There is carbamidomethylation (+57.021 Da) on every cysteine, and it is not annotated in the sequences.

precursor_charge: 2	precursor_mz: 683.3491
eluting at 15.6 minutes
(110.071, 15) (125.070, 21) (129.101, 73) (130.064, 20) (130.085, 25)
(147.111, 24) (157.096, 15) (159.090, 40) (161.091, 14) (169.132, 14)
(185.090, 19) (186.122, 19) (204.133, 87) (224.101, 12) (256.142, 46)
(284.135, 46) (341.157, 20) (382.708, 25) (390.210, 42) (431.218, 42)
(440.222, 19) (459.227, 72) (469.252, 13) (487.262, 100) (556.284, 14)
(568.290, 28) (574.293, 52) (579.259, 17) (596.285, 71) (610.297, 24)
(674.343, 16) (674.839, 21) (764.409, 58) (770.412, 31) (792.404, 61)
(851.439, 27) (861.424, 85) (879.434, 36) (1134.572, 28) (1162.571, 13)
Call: TSGGRHPVSPWGK [confident, 99%]
Modified residues: none
Chemical formula: C60H92N20O17
Intensity explained: 93%
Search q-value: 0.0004
Source protein: Large ribosomal subunit protein uL2 (rplB, Q9L0D7)
Species: Streptomyces coelicolor
Observed mass: 1364.684 Da
Stretches of unproven order: T1-R5, P7-V8
Fragment annotation: 487.262: y4, 204.133: y2, 861.424: b9-18, 129.101: y1-18, 459.227: b5, 596.285: b6, 792.404: b8, 764.409: a8, 574.293: y5, 256.142: int. PW-28, 284.135: int. PW, 390.210: y3, 431.218: b9-18^2+, 159.090: immonium W, 879.434: b9, 770.412: y7, 568.290: a6, 1134.572: a11, 851.439: a9, 130.085: y1-17, 147.111: y1, 610.297: b12^2+, 674.839: precursor-17^2+, 341.157: int. PWG, 186.122: y2-18, 185.090: int. SP, 440.222: b9^2+, 579.259: b6-17, 674.343: precursor-18^2+, 110.071: immonium H, 157.096: int. SP-28, 161.091: a2, 556.284: y5-18, 1162.571: b11, 469.252: y4-18

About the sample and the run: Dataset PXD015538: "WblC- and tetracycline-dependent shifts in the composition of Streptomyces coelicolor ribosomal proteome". Source species: Streptomyces coelicolor A3(2). Experimental condition: strain: A3(2); material: 70S ribosome fraction; genotype: wblC deletion mutant; treatment: tetracycline; dose: 0.25 µg/ml; time: 2 h. Proteolysis: trypsin. These are HCD spectra acquired on Q Exactive.